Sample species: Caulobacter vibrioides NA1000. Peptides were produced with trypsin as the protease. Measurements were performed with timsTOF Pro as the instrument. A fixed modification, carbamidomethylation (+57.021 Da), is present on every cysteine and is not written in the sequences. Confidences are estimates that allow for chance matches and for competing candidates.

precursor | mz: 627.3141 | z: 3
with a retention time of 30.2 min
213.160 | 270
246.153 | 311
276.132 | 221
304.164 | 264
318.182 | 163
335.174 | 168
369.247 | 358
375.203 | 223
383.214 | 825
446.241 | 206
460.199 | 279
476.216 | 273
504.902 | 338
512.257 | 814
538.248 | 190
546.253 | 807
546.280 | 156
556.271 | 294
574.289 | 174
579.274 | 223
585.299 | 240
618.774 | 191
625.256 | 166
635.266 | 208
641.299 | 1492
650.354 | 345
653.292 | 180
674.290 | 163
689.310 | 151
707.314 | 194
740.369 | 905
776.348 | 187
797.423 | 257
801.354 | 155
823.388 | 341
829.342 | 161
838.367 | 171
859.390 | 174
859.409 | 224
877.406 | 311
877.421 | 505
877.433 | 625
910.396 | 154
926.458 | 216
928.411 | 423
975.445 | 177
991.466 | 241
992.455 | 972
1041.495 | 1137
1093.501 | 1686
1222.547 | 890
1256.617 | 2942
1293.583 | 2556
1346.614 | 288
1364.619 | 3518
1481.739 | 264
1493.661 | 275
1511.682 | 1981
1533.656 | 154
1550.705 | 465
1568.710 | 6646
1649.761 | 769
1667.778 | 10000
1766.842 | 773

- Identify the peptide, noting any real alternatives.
  1) LVVGFAAETDHVEEHAR - almost certain, 99%

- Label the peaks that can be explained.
  b2	213.160
y2	246.153
int. GFA	276.132
int. VGF	304.164
b4	369.247
int. VGFA	375.203
y3	383.214
y4	512.257
y9-H2O²⁺	538.248
y5	641.299
y6	740.369
y14-NH3²⁺	776.348
y7-H2O	859.409
y7	877.433
y8	992.455
y9	1093.501
y10	1222.547
y11	1293.583
y12-H2O	1346.614
y12	1364.619
y13	1511.682
y14-H2O	1550.705
y14	1568.710
y15-H2O	1649.761
y15	1667.778
y16	1766.842

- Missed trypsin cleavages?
  The peptide contains none.

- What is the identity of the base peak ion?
  m/z 1667.778 is identified as y15, representing the last 15 residues (VGFAAETDHVEEHAR), charge 1+.

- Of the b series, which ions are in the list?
  b2 and b4.

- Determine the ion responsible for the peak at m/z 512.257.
  What appears at m/z 512.257 is y4, namely the last 4 residues (EHAR), charge 1+.